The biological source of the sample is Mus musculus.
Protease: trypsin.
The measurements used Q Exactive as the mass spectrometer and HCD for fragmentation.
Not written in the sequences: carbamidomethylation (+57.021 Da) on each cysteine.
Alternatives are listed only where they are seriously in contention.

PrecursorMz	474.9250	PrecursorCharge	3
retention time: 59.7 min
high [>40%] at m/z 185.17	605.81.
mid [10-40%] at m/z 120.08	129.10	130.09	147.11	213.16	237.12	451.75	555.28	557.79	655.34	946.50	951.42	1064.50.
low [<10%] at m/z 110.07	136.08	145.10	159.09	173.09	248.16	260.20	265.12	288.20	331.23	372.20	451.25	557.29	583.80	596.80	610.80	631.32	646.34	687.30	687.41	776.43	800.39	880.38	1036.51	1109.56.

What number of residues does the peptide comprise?
Residue count: 13.

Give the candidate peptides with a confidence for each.
LVTYGSDRAEALK (0.99)

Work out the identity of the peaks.
129.10	y1-18
130.09	y1-17
136.08	imm. Y
147.11	y1
185.17	a2
213.16	b2
237.12	int. TY-28
260.20	y2
265.12	int. TY
331.23	y3
555.28	y10^2
596.80	y11-18^2
605.81	y11^2
646.34	y12-18^2
655.34	y12^2
687.41	y6
946.50	y9
1109.56	y10

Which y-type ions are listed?
y1, y2, y3, y6, y9, y10, y11 and y12.